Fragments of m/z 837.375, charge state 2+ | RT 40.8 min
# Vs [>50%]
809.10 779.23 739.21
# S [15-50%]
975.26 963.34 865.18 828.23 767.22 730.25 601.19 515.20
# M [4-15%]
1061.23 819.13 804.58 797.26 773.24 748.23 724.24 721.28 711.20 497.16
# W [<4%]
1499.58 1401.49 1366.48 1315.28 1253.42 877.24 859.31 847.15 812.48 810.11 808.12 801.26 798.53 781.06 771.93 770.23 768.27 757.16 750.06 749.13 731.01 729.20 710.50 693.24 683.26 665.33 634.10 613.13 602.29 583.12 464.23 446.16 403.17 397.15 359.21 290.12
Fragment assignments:
290.12 y2
359.21 b1
515.20 b3-H3PO4
601.19 y5
602.29 y5 M+1
613.13 b3
711.20 b5-H3PO4
767.22 y7-H3PO4
781.06 a5
809.10 b5
810.11 b5 M+1
828.23 parent-H2O²⁺
865.18 y7
963.34 y9-H3PO4
975.26 b7-H3PO4
1061.23 y9
1366.48 b10-H2O
1401.49 b11-H3PO4
1499.58 b11
Top candidate: (tmt)-ESS(ph)PVPS(ph)PTLDR
Confidence: very likely, 95%
Elemental formula: C62[13C]4H111N16[15N]O29P2 | Calculated monoisotopic mass: 1672.7313 Da | Share of listed intensity explained: 49%

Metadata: The material is from Mus musculus. Conditions of this sample: strain: Collaborative Cross strains (mixed in multiplex); material: liver; treatment: fasted 6 hours; extract: Fe-NTA phosphopeptide enrichment; multiplexed samples: male and female mice of 58 Collaborative Cross strains plus pooled reference. The digestion used trypsin. Fragmentation by CID. MS2 resolution: low (0.5 m/z tolerance).